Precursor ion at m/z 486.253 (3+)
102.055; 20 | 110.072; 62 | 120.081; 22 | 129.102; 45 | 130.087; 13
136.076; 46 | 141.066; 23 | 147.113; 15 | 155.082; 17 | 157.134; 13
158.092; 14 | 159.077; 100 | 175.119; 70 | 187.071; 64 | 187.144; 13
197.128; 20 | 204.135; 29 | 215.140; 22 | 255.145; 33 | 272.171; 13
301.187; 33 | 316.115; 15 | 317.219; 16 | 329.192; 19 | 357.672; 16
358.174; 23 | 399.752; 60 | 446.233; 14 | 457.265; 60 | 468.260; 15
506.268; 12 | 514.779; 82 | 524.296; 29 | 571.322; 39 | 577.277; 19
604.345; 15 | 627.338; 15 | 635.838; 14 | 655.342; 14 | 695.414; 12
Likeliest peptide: DAEIN[Deamidated]DLTVRPGR (99%)
Formula: C60H101N19O23 | Theoretical neutral mass: 1455.7318 Da | Cleavages seen: 7 of 12 | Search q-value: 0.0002 | From protein: SDR family oxidoreductase (OGH68_25935, A0ABY6IEG0) | Protein positions: 217-229 | Species: Streptomyces peucetius | Observed mass: 1455.737 Da | Residues the ladder does not order: D1-A2, L7-R10, P11-G12
Ion assignments: immonium E = 102.055; int(PG) = 155.082; y1-17 = 158.092; a2 = 159.077; y1 = 175.119; b2 = 187.071; int(LT-28) = 187.144; int(LT-18) = 197.128; int(LT) = 215.140; b3 = 316.115; y3 = 329.192; y7(2+) = 399.752; y8(2+) = 457.265; y9-17(2+) = 506.268; y9(2+) = 514.779; y10(2+) = 571.322; y11(2+) = 635.838

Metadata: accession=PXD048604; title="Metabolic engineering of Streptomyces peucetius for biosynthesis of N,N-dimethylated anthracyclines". The sample analysed here came from Streptomyces peucetius subsp. caesius. The peptides result from digestion with trypsin. MS/MS on Q Exactive HF, fragmentation by HCD.